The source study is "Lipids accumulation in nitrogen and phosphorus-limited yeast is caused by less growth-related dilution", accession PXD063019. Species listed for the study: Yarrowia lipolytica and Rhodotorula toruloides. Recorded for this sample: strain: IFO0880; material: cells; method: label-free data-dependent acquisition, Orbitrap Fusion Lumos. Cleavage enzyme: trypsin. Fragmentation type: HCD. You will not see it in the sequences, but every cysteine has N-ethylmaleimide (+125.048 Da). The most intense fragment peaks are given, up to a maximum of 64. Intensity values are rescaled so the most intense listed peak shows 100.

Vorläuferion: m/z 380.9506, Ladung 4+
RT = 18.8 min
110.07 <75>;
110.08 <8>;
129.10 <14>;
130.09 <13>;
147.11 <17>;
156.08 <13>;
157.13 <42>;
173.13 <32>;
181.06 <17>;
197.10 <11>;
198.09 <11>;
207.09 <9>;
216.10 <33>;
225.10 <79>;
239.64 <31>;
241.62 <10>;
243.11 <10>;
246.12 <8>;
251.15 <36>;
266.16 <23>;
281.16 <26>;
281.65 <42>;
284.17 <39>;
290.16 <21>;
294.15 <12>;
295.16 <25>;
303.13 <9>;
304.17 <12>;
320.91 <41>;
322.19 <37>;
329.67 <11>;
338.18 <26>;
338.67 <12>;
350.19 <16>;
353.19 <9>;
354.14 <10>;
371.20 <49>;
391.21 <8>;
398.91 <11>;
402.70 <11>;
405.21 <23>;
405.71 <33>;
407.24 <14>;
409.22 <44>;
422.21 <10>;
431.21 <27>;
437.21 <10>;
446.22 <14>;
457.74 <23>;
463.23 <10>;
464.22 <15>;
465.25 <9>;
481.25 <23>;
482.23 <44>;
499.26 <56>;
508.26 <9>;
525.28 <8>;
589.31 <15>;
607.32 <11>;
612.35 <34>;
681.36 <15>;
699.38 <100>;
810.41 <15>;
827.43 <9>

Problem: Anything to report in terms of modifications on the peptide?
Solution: No reportable modification.

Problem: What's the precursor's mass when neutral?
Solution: In daltons, 1519.773, from (m/z − 1.00728) × 4.

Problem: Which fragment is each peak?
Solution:
  147.11 y1 +K
  284.17 y2 +H
  371.20 y3 +S
  499.26 y4 +Q
  612.35 y5 +L
  699.38 y6 +S
  350.19 y6(2+)
  827.43 y7 +Q
  457.74 y8(2+) +S
  508.26 y9(2+) +T
  446.22 y12(3+) +HSP
  322.19 b3 +ALH
  409.22 b4 +S
  607.32 b6 +PT
  129.10 y1-H2O
  130.09 y1-NH3
  266.16 y2-H2O
  353.19 y3-H2O
  481.25 y4-H2O
  482.23 y4-NH3
  241.62 y4-NH3(2+)
  681.36 y6-H2O
  810.41 y7-NH3
  405.21 y7-H2O(2+)
  405.71 y7-NH3(2+)
  391.21 b4-H2O
  589.31 b6-H2O
  295.16 b6-H2O(2+)
  338.67 b7-H2O(2+)
  402.70 b8-H2O(2+)
  157.13 a2
  197.10 HS-CO internal
  198.09 SQ-H2O internal
  207.09 HS-H2O internal
  216.10 SQ internal
  225.10 HS internal
  251.15 LH internal
  303.13 SQS internal
  338.18 LHS internal
  110.07 imm H

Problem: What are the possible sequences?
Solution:
- ALHSPTSQSLQSHK | 0.99

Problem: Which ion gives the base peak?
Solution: Assignment for m/z 699.38: y6, i.e. the last 6 residues (SLQSHK), charge 1+.